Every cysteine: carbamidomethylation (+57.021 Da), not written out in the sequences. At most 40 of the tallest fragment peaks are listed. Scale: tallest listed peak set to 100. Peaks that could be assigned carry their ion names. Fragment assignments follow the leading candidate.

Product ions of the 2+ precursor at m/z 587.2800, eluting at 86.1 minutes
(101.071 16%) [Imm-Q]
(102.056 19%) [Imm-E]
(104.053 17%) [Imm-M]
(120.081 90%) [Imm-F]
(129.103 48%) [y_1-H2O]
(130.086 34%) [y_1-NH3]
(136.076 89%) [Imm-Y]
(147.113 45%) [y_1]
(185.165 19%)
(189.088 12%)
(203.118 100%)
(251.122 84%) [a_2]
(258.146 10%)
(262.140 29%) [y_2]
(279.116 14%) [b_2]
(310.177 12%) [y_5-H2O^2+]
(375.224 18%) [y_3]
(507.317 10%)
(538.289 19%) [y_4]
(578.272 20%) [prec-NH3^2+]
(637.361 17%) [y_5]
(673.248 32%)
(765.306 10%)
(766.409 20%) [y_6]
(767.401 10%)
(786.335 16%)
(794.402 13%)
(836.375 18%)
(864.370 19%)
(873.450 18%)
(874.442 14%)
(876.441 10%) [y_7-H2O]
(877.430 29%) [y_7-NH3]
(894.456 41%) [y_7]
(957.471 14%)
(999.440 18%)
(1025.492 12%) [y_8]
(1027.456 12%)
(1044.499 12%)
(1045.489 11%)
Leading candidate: FMQEVYLDK isolated at M+1
Confidence in the match: good
Molecular formula: C54H81N11O16S
Matched intensity: 65%
Bond coverage: 8 of 8
From protein: Guanine nucleotide-binding protein-like 3-like protein (GNL3L, Q9NVN8)
Position in protein: 289-297
Order taken from the database: none

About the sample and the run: Sample organism: Homo sapiens. The sample: strain: MCF7; material: cell line. The enzyme used for digestion was trypsin. The experiment used HCD for fragmentation.